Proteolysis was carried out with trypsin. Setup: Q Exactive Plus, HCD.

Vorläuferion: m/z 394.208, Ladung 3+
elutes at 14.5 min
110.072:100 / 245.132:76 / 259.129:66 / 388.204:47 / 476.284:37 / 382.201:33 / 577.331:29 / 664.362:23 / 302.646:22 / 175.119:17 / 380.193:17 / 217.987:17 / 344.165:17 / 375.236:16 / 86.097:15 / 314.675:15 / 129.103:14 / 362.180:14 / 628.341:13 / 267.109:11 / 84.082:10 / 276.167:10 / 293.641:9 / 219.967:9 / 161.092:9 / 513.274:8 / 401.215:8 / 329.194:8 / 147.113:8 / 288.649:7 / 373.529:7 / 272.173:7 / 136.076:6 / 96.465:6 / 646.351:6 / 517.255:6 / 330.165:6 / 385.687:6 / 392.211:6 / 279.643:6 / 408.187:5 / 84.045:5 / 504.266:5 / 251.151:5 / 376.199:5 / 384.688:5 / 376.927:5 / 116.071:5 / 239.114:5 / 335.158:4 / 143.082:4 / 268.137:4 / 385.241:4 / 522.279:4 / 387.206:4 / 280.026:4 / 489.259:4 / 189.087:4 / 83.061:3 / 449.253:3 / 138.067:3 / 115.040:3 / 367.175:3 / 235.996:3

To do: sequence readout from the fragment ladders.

With a charge of 3+, the precursor at m/z 394.208 amounts to 1179.602 Da as a neutral molecule.

The y ladder begins at 19.018 (water plus a proton) and is read from the C-terminus:
y1 175.119: +156.101 = R
y2 276.167: +101.048 = T
y3 375.236: +99.069 = V
y4 476.284: +101.048 = T
y5 577.331: +101.047 = T
y6 664.362: +87.031 = S
Remainder from the last y ion to MH+: 516.25 = a stretch that the mass alone does not identify

Beginning at a proton (1.007), read the b ions from the N-terminus:
b2 267.109: +266.102 = perhaps E + H (order unknown)
b3 380.193: +113.084 = L/I
b4 517.255: +137.062 = H

Putting the steps together: <266.102>LHSTTVTR. This is not a full sequence. Leu and Ile weigh the same, so both are written L.

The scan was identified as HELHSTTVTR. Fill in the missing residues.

266.102 Da is HE, whose residues add up to 266.102.
Calculated mass 1179.600 Da; observed 1179.602 Da.

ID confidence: confident
Interpreted peaks: 175.119 is y(1); 276.167 is y(2); 375.236 is y(3); 476.284 is y(4); 577.331 is y(5); 664.362 is y(6); 401.215 is y(7)(2+); 522.279 is y(9)(2+); 267.109 is b(2); 380.193 is b(3); 517.255 is b(4); 259.129 is b(4)(2+); 302.646 is b(5)(2+); 646.351 is y(6)-18; 392.211 is y(7)-18(2+); 513.274 is y(9)-18(2+); 362.180 is b(3)-18; 293.641 is b(5)-18(2+); 344.165 is b(6)-18(2+); 239.114 is a(2); 489.259 is a(4); 388.204 is p-18(3+); 161.092 is internal-ST-28; 189.087 is internal-ST; 251.151 is internal-LH; 84.045 is E-18 immonium; 86.097 is L/I immonium; 110.072 is H immonium